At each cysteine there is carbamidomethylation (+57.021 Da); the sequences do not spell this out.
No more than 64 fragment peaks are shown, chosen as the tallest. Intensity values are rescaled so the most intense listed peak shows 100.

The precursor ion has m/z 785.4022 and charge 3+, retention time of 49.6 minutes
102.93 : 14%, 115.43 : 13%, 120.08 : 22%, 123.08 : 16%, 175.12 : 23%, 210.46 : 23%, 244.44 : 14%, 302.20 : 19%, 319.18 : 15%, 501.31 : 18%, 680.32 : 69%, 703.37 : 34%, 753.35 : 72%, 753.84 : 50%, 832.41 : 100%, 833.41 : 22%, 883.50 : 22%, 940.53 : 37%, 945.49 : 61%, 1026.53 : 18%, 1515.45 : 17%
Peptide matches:
1. ISSRPVATAGPEDQLESDAALAR: 90%
PTMs: none; Elemental formula: C98H164N30O37; Calculated mass: 2353.1874 Da; Share of listed intensity explained: 43%; Cleavages seen: 7 of 22; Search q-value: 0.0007; Protein match: CUE domain-containing protein (PTTT1_LOCUS3880, A0A8J9RYQ3); Position in protein: 120-142; Neutral mass: 2353.185 Da
Assigned peaks:
- y8, 832.41
- y9, 945.49
- b10, 940.53
- y7, 703.37
- y1, 175.12
- b9, 883.50
- y5, 501.31

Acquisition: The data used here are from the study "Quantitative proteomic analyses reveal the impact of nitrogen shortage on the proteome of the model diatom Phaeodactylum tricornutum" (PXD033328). Sample species: Phaeodactylum tricornutum. Proteolysis: trypsin. Acquisition: HCD on Q Exactive HF.